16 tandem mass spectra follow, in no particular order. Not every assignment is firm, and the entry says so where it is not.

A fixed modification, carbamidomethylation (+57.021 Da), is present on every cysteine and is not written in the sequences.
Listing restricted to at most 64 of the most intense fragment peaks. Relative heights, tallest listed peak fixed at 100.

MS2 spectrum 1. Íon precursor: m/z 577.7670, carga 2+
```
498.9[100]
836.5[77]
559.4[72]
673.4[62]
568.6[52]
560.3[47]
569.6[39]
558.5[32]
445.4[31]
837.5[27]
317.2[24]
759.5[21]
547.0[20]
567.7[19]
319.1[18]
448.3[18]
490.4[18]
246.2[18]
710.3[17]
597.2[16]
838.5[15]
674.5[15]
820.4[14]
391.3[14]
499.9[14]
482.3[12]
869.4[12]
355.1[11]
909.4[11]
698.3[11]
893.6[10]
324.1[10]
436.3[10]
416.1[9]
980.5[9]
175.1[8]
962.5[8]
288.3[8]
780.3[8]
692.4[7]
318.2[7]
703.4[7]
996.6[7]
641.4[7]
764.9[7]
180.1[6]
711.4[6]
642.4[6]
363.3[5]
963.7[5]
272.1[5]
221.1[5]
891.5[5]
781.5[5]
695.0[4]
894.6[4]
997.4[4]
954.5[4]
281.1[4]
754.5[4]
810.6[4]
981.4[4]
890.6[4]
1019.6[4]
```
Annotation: 175.1 [y1+], 246.2 [y2+], 317.2 [y3+], 319.1 [b3+], 445.4 [y4+], 482.3 [b4+], 498.9 [y8++], 558.5 [y5+], 568.6 [precursor-H2O++], 597.2 [b5+], 673.4 [y6+], 674.5 [y6+ 13C], 692.4 [b6-H2O+], 710.3 [b6+], 711.4 [b6+ 13C], 820.4 [b7-H2O+], 836.5 [y7+], 837.5 [y7+ 13C], 891.5 [b8-H2O+], 909.4 [b8+], 962.5 [b9-H2O+], 963.7 [b9-H2O+ 13C], 980.5 [b9+], 981.4 [b9+ 13C], 996.6 [y8+], 997.4 [y8+ 13C]
Candidate peptides:
- TGCYDLQAAR: 0.99
Matched intensity: 55%

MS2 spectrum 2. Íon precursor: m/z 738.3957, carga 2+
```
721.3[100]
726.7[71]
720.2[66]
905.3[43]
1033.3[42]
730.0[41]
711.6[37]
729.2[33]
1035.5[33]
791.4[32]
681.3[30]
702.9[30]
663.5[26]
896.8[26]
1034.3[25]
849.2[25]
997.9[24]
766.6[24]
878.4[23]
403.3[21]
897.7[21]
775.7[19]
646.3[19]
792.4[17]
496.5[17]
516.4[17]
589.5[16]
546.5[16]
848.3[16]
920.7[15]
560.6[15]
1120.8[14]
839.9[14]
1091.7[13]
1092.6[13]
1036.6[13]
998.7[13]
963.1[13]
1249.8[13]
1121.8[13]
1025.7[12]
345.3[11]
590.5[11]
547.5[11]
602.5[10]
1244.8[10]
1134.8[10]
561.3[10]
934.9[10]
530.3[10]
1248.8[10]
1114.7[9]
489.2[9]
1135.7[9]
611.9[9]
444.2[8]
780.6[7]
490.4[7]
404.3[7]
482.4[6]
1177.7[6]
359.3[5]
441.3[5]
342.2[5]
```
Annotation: 342.2 [b3+], 345.3 [y3+], 403.3 [y7++], 441.3 [b4+], 444.2 [y4+], 681.3 [y12++], 729.2 [precursor-H2O++], 920.7 [y8+], 1035.5 [y9+], 1036.6 [y9+ 13C], 1134.8 [y10+], 1135.7 [y10+ 13C], 1244.8 [b11+], 1248.8 [y11+]
Candidate peptides:
- NLNVDDTFLVLGR: 0.90
Matched intensity: 17%

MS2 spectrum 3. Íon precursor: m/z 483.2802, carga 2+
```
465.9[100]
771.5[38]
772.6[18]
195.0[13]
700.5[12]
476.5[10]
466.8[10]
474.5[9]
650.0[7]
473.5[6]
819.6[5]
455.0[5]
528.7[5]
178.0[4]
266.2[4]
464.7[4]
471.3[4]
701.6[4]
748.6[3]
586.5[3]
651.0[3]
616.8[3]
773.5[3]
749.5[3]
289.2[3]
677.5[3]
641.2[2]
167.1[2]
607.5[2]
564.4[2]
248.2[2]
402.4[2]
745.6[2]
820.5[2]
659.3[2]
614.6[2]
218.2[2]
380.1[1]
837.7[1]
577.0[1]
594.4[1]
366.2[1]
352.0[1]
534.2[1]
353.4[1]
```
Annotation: 167.1 [a2+], 195.0 [b2+], 248.2 [b3-H2O+], 266.2 [b3+], 289.2 [y3+], 402.4 [y4+], 455.0 [y9++], 474.5 [precursor-H2O++], 564.4 [b6+], 586.5 [y6+], 677.5 [b7+], 700.5 [y7+], 701.6 [y7+ 13C], 748.6 [b8+], 771.5 [y8+], 772.6 [y8+ 13C], 819.6 [b9+], 820.5 [b9+ 13C]
Candidate peptides:
- GHANALLAAK: 0.99
Matched intensity: 41%

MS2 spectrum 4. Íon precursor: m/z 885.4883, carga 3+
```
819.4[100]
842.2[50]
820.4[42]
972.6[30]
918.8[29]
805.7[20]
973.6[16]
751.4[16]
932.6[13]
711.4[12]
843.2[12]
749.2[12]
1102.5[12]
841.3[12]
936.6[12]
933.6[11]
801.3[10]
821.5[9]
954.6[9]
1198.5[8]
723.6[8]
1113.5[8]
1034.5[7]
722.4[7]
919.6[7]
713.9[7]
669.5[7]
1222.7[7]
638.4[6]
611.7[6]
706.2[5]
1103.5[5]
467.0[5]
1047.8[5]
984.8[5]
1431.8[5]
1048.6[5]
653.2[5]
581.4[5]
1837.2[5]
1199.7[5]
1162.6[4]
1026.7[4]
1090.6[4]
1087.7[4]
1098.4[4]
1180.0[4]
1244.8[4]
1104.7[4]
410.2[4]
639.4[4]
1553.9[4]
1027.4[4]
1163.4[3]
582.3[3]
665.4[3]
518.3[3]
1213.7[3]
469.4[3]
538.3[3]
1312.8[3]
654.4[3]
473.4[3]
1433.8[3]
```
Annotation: 410.2 [y8++], 518.3 [y5+], 665.4 [y6+], 711.4 [b14-H2O++], 722.4 [y7+], 801.3 [y8-H2O+], 805.7 [b16++], 819.4 [y8+], 820.4 [y8+ 13C], 841.3 [b9-H2O+], 842.2 [y16++], 918.8 [b18++], 932.6 [y9+], 954.6 [b10-H2O+], 972.6 [b10+], 973.6 [b10+ 13C], 1047.8 [y20++], 1102.5 [y11+], 1103.5 [y11+ 13C], 1198.5 [b12+]
Candidate peptides:
- ISTSTAQLGLPELQLGLIPGFGGTQR: 0.45
- ISTSTAQLGLPELQLGIIPGFGGTQR: 0.45
The sequence fits with Ile and with Leu.

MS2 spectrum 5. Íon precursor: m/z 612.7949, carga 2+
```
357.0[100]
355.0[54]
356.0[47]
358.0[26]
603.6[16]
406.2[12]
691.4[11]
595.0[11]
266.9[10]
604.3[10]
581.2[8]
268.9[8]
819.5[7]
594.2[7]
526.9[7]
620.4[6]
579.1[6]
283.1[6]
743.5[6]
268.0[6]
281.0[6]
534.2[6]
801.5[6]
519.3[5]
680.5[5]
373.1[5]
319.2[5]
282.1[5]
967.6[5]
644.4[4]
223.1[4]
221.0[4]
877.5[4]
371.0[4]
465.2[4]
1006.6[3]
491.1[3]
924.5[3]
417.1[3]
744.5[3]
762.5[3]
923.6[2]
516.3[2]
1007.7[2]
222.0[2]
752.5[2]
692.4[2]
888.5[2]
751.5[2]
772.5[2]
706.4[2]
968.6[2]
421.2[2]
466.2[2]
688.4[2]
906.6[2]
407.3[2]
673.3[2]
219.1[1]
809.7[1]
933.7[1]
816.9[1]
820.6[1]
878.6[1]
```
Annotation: 319.2 [y3+], 406.2 [y4+], 407.3 [y4+ 13C], 516.3 [b5-H2O+], 519.3 [y5+], 534.2 [b5+], 603.6 [precursor-H2O++], 620.4 [y6+], 691.4 [y7+], 692.4 [y7+ 13C], 706.4 [b7+], 762.5 [y8+], 801.5 [b8-H2O+], 819.5 [b8+], 820.6 [b8+ 13C], 877.5 [y9+], 878.6 [y9+ 13C], 888.5 [b9-H2O+], 1006.6 [y10+], 1007.7 [y10+ 13C]
Candidate peptides:
- AFEDAATLSSGR: 0.99
Matched intensity: 20%

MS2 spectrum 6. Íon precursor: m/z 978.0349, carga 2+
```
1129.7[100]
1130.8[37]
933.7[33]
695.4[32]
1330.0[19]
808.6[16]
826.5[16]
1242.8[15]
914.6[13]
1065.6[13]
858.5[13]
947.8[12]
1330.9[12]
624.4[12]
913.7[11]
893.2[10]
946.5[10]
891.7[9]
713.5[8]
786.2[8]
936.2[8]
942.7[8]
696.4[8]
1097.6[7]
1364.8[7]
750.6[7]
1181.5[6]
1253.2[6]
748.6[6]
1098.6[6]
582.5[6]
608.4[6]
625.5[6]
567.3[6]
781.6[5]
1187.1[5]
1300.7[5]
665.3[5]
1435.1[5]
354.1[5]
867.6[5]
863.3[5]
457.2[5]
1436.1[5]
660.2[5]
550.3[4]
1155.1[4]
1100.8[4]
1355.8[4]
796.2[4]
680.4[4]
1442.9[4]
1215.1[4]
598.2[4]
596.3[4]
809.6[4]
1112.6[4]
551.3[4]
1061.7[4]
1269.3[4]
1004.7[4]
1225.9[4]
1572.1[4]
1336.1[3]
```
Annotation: 608.4 [b7-H2O+], 695.4 [b8-H2O+], 713.5 [b8+], 748.6 [y7+], 786.2 [y16++], 808.6 [b9-H2O+], 809.6 [b9-H2O+ 13C], 826.5 [b9+], 858.5 [y8-H2O+], 933.7 [y9+], 1004.7 [b11-H2O+], 1061.7 [b12-H2O+], 1112.6 [y11-NH3+], 1129.7 [y11+], 1130.8 [y11+ 13C], 1242.8 [y12+], 1330.0 [y13+], 1330.9 [y13+ 13C], 1442.9 [y14+]
Candidate peptides:
- GEVVGALSLPVGQGAVM[Oxidation]LNK: 0.90
Matched intensity: 55%

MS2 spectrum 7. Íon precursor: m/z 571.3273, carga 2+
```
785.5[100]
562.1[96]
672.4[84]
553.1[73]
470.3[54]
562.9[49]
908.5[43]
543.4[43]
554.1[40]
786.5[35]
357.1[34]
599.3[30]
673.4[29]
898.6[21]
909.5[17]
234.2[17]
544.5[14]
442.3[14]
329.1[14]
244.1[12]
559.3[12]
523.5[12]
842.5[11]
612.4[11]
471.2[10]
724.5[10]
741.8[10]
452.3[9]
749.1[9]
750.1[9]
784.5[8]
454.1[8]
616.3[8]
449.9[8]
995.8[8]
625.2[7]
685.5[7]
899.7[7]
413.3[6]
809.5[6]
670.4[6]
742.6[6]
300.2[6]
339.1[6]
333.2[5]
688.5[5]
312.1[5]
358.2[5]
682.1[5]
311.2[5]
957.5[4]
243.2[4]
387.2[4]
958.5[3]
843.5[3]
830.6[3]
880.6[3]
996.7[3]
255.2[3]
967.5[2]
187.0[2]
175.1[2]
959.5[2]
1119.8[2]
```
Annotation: 234.2 [y2+], 244.1 [b3+], 329.1 [a4+], 333.2 [y3+], 339.1 [b4-H2O+], 357.1 [b4+], 358.2 [b4+ 13C], 442.3 [a5+], 449.9 [y8++], 452.3 [b5-H2O+], 470.3 [b5+], 471.2 [b5+ 13C], 543.4 [y5+], 544.5 [y5+ 13C], 562.1 [precursor-H2O++], 599.3 [b6+], 672.4 [y6+], 673.4 [y6+ 13C], 785.5 [y7+], 786.5 [y7+ 13C], 809.5 [b8+], 898.6 [y8+], 899.7 [y8+ 13C], 908.5 [b9+], 909.5 [b9+ 13C], 967.5 [a10+]
Candidate peptides:
- GGEIIEPLVSK: 0.99
Matched intensity: 66%

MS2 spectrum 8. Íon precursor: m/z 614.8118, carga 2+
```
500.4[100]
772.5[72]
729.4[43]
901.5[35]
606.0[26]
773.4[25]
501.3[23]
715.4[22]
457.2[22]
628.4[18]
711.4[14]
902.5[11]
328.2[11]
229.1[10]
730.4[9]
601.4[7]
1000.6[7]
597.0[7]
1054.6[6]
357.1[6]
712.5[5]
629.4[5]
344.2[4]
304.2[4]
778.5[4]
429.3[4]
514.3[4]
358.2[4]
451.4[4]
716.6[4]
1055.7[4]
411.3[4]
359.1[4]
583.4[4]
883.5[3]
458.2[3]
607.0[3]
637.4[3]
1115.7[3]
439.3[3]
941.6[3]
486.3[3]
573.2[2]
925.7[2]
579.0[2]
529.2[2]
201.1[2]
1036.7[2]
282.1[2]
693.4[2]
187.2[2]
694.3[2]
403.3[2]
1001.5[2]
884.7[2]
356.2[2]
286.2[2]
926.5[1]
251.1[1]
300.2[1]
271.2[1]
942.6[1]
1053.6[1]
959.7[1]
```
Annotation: 201.1 [a2+], 229.1 [b2+], 304.2 [y2+], 328.2 [b3+], 403.3 [y3+], 429.3 [a4+], 439.3 [b4-H2O+], 451.4 [y8++], 457.2 [b4+], 458.2 [b4+ 13C], 486.3 [a5+], 500.4 [y4+], 501.3 [y4+ 13C], 514.3 [b5+], 583.4 [b6-H2O+], 601.4 [b6+], 606.0 [precursor-H2O++], 628.4 [y5+], 629.4 [y5+ 13C], 711.4 [b7-H2O+], 715.4 [y6+], 716.6 [y6+ 13C], 729.4 [b7+], 730.4 [b7+ 13C], 772.5 [y7+], 773.4 [y7+ 13C], 883.5 [y8-H2O+], 884.7 [y8-H2O+ 13C], 901.5 [y8+], 902.5 [y8+ 13C], 925.7 [b9+], 926.5 [b9+ 13C], 1000.6 [y9+], 1001.5 [y9+ 13C], 1036.7 [b10-H2O+], 1054.6 [b10+], 1055.7 [b10+ 13C], 1115.7 [y10+]
Candidate peptides:
- LDVEGSQPVER: 0.99
Matched intensity: 88%

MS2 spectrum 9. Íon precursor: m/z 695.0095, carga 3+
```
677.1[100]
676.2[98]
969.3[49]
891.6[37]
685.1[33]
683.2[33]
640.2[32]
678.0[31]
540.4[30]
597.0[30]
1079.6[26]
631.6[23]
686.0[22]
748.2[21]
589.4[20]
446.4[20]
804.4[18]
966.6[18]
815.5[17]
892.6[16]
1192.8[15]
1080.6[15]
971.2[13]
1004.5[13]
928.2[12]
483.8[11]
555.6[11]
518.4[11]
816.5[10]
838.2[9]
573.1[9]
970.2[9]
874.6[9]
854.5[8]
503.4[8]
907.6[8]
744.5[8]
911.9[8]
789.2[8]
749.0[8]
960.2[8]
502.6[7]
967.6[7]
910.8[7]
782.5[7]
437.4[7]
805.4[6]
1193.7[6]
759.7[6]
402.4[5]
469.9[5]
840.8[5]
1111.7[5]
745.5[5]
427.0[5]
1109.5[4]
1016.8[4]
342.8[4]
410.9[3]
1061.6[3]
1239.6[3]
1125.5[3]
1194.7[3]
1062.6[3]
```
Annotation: 402.4 [b5+], 446.4 [y8++], 483.8 [b9++], 540.4 [b10++], 589.4 [y5+], 597.0 [b11++], 631.6 [b12-H2O++], 640.2 [b12++], 676.2 [y6+], 748.2 [b14++], 804.4 [y7+], 891.6 [y8+], 892.6 [y8+ 13C], 960.2 [b18-H2O++], 966.6 [b9+], 967.6 [b9+ 13C], 969.3 [b18++], 971.2 [y17++], 1004.5 [y9+], 1061.6 [b10-H2O+], 1079.6 [b10+], 1080.6 [b10+ 13C], 1192.8 [b11+], 1193.7 [b11+ 13C]
Candidate peptides:
- AAASTYCQLLISQSDNNVK: 0.99
Matched intensity: 53%

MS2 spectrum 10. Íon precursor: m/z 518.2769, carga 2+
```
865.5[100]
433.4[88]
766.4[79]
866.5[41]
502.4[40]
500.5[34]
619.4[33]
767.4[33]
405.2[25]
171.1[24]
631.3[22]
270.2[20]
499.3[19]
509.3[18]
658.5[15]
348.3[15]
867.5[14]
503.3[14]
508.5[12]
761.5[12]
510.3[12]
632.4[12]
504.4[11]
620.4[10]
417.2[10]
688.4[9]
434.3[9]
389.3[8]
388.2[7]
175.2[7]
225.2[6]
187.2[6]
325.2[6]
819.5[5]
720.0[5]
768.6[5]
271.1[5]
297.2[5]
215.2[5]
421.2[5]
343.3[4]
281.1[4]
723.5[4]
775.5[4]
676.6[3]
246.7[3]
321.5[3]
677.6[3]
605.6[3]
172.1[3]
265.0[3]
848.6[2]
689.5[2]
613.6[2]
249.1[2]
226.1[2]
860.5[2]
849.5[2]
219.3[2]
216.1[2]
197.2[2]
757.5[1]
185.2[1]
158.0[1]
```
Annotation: 171.1 [b2+], 270.2 [b3+], 348.3 [y3+], 388.2 [y4-NH3+], 389.3 [a4+], 405.2 [y4+], 417.2 [b4+], 433.4 [y8++], 509.3 [precursor-H2O++], 619.4 [y6+], 620.4 [y6+ 13C], 631.3 [b6+], 632.4 [b6+ 13C], 688.4 [b7+], 689.5 [b7+ 13C], 757.5 [b8-H2O+], 766.4 [y7+], 767.4 [y7+ 13C], 775.5 [b8+], 865.5 [y8+], 866.5 [y8+ 13C]
Candidate peptides:
- AVVFDVGSNK: 0.99
Matched intensity: 65%

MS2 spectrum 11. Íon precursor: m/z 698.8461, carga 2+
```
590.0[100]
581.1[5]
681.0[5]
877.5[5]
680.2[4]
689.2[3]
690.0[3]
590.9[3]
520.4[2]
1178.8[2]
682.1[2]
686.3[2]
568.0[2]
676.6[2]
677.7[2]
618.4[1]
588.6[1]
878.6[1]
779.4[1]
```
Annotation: 520.4 [b5+], 581.1 [y12-H2O++], 590.0 [y12++], 618.4 [y6+], 779.4 [b8+], 877.5 [y9+], 878.6 [y9+ 13C], 1178.8 [y12+]
Candidate peptides:
- AFPGFGTTGDVATR: 0.60

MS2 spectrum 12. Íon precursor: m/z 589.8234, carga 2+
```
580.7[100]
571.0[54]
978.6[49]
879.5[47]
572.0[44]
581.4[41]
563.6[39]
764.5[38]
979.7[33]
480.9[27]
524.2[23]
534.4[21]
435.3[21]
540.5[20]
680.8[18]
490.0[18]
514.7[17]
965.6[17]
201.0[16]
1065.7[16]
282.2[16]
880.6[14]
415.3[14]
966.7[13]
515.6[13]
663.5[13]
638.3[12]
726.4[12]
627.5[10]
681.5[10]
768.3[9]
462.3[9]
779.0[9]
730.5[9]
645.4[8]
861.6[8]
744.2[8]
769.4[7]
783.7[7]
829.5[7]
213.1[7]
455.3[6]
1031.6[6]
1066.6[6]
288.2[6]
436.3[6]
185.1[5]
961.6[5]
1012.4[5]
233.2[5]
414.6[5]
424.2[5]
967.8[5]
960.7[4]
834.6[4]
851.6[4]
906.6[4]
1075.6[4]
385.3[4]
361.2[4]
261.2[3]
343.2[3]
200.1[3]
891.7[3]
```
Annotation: 282.2 [b3-H2O+], 288.2 [y2+], 415.3 [b4+], 435.3 [y3+], 436.3 [y3+ 13C], 480.9 [y8-H2O++], 490.0 [y8++], 534.4 [y4+], 580.7 [precursor-H2O++], 645.4 [b6+ or y5-H2O+], 663.5 [y5+], 726.4 [b7-H2O+], 764.5 [y6+], 879.5 [y7+], 880.6 [y7+ 13C], 891.7 [b8+], 960.7 [y8-H2O+], 961.6 [y8-NH3+], 978.6 [y8+], 979.7 [y8+ 13C], 1065.7 [y9+], 1066.6 [y9+ 13C]
Candidate peptides:
- ISVDTEVFLR: 0.99
Matched intensity: 49%

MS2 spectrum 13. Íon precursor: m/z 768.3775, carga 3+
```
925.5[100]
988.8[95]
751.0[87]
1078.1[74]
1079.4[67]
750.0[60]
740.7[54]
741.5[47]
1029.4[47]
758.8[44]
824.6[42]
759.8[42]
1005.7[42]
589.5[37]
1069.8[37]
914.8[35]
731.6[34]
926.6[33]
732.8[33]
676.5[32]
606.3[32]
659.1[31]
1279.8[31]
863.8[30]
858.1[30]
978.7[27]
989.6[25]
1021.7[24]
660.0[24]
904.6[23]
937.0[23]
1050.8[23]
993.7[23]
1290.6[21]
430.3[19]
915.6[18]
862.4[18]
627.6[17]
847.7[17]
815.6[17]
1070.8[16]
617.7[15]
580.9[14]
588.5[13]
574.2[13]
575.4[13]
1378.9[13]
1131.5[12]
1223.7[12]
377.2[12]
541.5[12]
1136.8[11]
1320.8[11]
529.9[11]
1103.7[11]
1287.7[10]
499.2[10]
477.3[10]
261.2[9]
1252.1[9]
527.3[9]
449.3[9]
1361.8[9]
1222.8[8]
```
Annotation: 377.2 [b3+], 541.5 [y10++], 589.5 [b5+], 627.6 [y12++], 676.5 [b6+], 731.6 [b15-H2O++], 740.7 [b15++], 824.6 [y7+], 858.1 [y17++], 914.8 [y18++], 925.5 [y8+], 926.6 [y8+ 13C], 1005.7 [b20++], 1050.8 [b10+], 1079.4 [b21++], 1222.8 [b12+], 1279.8 [b13+], 1361.8 [b14-NH3+], 1378.9 [b14+]
Candidate peptides:
- VYNVLSFGAVGDGVTDDTQAFK: 0.90
Matched intensity: 35%

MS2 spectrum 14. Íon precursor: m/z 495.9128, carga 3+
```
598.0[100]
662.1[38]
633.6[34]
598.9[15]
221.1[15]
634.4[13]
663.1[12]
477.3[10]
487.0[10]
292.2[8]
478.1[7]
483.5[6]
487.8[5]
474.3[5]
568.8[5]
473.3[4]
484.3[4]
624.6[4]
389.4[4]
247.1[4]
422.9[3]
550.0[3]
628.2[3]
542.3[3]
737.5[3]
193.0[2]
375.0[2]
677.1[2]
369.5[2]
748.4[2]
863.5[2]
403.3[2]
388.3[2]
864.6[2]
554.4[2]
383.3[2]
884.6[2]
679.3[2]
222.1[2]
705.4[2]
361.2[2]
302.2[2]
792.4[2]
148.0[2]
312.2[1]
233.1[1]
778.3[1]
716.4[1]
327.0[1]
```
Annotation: 193.0 [a2+], 221.1 [b2+], 292.2 [b3+], 474.3 [y4+], 598.0 [y12++], 633.6 [y13++], 662.1 [y14++], 737.5 [b8+], 863.5 [y9+]
Candidate peptides:
- YGAPPHGGFGAGLER: 0.99
Matched intensity: 57%

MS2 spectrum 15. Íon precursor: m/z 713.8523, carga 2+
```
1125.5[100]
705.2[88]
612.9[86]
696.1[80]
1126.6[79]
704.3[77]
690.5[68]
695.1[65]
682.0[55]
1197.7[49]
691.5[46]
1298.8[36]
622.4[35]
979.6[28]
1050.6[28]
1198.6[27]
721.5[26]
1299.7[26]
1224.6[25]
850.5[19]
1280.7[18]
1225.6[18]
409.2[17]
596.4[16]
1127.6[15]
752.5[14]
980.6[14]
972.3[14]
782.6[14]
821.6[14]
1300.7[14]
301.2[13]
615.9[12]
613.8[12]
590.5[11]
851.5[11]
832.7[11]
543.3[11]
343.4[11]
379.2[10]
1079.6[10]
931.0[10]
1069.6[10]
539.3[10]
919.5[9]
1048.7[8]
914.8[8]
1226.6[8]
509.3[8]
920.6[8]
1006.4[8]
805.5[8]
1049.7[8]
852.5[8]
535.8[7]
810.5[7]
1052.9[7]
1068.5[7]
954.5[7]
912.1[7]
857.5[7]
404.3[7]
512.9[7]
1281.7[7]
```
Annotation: 379.2 [y3+], 590.5 [y10-H2O++], 622.4 [y5+], 705.2 [precursor-H2O++], 721.5 [y6+], 805.5 [b7+], 850.5 [y7+], 851.5 [y7+ 13C], 919.5 [b8+], 979.6 [y8+], 980.6 [y8+ 13C], 1048.7 [b9+], 1050.6 [y9+], 1197.7 [y10+], 1198.6 [y10+ 13C], 1298.8 [y11+], 1299.7 [y11+ 13C]
Candidate peptides:
- KTFAEEVNEGFR: 0.99
Matched intensity: 29%

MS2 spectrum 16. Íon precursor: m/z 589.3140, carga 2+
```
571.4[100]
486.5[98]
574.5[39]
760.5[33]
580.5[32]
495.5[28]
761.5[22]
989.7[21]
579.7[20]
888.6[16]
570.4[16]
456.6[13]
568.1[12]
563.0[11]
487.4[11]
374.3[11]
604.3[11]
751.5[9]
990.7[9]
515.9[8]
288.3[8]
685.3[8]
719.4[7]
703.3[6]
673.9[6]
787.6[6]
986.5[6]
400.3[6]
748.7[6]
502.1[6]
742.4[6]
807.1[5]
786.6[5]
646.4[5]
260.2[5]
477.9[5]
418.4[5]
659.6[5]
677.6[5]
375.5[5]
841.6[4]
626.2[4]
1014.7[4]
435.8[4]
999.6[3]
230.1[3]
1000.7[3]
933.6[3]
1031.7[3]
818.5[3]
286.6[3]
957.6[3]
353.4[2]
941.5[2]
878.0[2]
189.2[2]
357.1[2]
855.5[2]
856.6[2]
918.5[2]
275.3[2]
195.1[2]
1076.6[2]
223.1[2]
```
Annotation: 189.2 [b2+], 260.2 [y2+], 374.3 [y3+], 400.3 [b4-H2O+], 418.4 [b4+], 486.5 [y8-H2O++], 487.4 [y4+], 495.5 [y8++], 574.5 [y5+], 580.5 [precursor-H2O++], 604.3 [b5+], 742.4 [y6-H2O+], 760.5 [y6+], 888.6 [y7+], 918.5 [b8+], 989.7 [y8+], 990.7 [y8+ 13C], 1031.7 [b9+], 1076.6 [y9+]
Candidate peptides:
- TSTQWSLNLK: 0.99
Matched intensity: 48%

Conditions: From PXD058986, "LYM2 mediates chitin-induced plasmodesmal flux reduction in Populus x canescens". The sample analysed here came from Populus tremula x Populus alba. The study asks whether poplar LYM2 paralogs and PcLYM2-2 splice variants are made as proteins and bind chitin. Leaf protein extracts of soil-grown grey poplar were enriched on chitin magnetic beads, and the pull-downs were separated by SDS-PAGE, digested in-gel and analysed by LC-MS/MS; there is no control group. Peptides were generated by digestion with trypsin. The data come from LTQ Orbitrap Velos. Expect fragment mass errors of up to 0.5 m/z.